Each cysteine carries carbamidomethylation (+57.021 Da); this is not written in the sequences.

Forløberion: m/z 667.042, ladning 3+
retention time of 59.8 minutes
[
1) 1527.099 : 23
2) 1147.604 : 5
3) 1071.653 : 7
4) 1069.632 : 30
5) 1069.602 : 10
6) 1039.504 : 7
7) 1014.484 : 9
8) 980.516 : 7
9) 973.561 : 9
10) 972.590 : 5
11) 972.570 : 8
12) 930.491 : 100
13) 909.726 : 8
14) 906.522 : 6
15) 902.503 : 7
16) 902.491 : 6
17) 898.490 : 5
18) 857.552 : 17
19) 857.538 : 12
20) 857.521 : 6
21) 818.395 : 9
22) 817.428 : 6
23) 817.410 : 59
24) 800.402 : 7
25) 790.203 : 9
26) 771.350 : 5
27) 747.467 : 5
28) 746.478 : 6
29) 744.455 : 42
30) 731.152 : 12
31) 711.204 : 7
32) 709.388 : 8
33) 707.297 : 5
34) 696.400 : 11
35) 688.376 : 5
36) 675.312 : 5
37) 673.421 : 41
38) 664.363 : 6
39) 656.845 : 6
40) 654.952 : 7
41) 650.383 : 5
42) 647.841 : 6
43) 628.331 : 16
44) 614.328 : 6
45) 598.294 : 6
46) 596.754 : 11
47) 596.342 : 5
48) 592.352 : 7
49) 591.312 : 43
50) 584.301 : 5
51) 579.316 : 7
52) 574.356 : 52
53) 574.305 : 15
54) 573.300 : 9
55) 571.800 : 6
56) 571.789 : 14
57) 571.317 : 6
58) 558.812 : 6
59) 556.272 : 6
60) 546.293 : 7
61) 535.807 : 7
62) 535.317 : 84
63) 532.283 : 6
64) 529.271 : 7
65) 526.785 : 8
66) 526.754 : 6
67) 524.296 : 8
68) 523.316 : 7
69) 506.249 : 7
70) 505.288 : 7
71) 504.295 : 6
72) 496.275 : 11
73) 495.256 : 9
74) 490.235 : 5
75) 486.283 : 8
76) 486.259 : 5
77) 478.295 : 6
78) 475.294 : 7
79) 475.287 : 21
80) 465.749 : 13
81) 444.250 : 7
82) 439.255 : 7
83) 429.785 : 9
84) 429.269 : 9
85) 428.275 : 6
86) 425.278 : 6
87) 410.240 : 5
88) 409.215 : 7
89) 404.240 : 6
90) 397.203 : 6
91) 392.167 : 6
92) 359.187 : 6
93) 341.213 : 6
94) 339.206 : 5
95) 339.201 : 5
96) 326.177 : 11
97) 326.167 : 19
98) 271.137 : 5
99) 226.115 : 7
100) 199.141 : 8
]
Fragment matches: 409.215 [b7^2+] | 429.269 [y9^2+] | 439.255 [int IPDL] | 465.749 [b8^2+] | 475.287 [y5] | 496.275 [int PDLAV] | 535.317 [y11^2+] | 571.789 [b10^2+] | 573.300 [b5-H2O] | 574.356 [y6] | 591.312 [b5] | 628.331 [b11^2+] | 673.421 [y7] | 688.376 [b6] | 696.400 [y14-NH3^2+] | 744.455 [y8] | 817.410 [b7] | 857.552 [y9] | 902.491 [a8] | 930.491 [b8] | 972.570 [y10] | 1069.632 [y11]
Best hit: SFDKLPEIPDLAVVAVSAK, probability 0.99
Chemical formula: C92H151N21O28
Matched intensity: 52%
Bonds covered: 10 of 18
Order taken from the database: S1-L5, A15-K19

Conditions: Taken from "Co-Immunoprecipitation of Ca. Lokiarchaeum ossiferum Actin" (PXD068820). Sample organism: Candidatus Lokiarchaeum ossiferum. Sample conditions: material: formaldehyde-crosslinked cell lysate; treatment: IgG beads (control); extract: immunoprecipitation, on-bead digest. For digestion, trypsin was used. Instrument of acquisition: timsTOF HT.